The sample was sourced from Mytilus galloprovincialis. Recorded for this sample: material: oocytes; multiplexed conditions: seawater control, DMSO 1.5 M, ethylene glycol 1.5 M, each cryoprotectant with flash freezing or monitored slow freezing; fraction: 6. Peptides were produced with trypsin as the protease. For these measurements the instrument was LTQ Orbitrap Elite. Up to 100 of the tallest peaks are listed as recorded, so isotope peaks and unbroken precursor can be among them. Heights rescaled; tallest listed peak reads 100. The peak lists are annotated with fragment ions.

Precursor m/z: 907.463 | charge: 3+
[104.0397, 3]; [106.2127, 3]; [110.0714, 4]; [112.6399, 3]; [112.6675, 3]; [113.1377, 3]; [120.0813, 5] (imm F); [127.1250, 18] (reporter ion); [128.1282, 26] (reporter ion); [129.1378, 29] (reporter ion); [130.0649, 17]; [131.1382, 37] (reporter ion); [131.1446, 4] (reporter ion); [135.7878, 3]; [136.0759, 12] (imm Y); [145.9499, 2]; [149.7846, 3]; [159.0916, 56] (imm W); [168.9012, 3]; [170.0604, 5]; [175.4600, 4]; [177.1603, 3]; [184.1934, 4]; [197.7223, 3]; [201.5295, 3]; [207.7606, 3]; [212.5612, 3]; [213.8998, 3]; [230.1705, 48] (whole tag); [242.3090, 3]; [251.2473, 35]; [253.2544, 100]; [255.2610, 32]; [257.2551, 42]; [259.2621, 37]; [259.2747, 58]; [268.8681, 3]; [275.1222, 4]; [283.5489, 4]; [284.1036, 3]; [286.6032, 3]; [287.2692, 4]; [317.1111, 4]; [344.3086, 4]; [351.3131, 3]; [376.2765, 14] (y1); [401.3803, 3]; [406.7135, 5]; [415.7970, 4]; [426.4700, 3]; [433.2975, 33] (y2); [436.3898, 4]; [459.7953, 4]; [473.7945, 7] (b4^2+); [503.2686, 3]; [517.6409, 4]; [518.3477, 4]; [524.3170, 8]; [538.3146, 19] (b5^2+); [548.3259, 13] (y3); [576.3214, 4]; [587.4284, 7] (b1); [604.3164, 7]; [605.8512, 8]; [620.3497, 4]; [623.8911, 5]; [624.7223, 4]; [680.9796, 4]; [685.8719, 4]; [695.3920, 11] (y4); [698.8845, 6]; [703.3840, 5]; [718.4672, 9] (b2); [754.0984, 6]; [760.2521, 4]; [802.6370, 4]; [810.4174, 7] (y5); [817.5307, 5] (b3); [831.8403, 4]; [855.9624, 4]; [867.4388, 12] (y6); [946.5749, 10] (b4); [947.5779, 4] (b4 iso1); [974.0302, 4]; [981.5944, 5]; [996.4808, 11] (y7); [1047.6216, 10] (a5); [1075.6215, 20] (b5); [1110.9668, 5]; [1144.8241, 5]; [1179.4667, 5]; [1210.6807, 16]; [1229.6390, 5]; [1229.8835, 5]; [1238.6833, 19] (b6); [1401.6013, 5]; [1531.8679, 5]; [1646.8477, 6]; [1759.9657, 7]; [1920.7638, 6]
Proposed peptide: [+229.1629]-K[+229.1629]MVEEYWNWEGDFDGK[+229.1629]
Probability: 0.99
Mods: a TMT 6/10/11-plex tag on the N-terminus, a TMT 6/10/11-plex tag on K1 and a TMT 6/10/11-plex tag on K16 | Explained intensity: 42% | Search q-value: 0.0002 | Organism: Mytilus galloprovincialis | Neutral mass: 2719.367 Da